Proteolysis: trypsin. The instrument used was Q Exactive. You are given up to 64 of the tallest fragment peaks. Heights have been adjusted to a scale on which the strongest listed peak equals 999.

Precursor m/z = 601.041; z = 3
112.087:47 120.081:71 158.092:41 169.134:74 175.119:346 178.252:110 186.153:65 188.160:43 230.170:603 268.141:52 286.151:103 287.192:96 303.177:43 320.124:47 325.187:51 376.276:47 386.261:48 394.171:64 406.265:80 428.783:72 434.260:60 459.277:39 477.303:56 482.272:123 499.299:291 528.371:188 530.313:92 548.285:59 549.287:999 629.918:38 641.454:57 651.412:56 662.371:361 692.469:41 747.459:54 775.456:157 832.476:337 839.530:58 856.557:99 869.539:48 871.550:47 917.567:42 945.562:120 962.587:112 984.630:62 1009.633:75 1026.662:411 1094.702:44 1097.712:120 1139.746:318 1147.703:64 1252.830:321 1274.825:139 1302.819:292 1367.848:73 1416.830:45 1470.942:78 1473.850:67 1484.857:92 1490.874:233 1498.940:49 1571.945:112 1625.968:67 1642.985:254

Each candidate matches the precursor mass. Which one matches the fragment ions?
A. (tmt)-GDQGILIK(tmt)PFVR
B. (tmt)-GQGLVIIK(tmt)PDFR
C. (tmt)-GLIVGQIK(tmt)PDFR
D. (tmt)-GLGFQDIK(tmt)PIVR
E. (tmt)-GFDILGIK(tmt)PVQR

Answer E: (tmt)-GFDILGIK(tmt)PVQR. Matched b and y fragment ions: 2 for A, 2 for B, 2 for C, 2 for D and 18 for E.

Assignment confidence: firm, 99%
Marked peaks:
112.087: imm R-NH3
120.081: imm F
158.092: y1-NH3
175.119: y1
230.170: tag ion
286.151: y2-NH3
287.192: b1
303.177: y2
325.187: int(PVQ)
406.265: a2
428.783: y5++
434.260: b2
482.272: y4-NH3
499.299: y4
528.371: int(GIK(tmt))
549.287: b3
641.454: int(LGIK(tmt))
662.371: b4
747.459: a5
775.456: b5
832.476: b6
839.530: y5-NH3
856.557: y5
917.567: a7
945.562: b7
1009.633: y7-NH3
1026.662: y7
1139.746: y8
1252.830: y9
1274.825: a8
1302.819: b8
1367.848: y10
1470.942: a10
1498.940: b10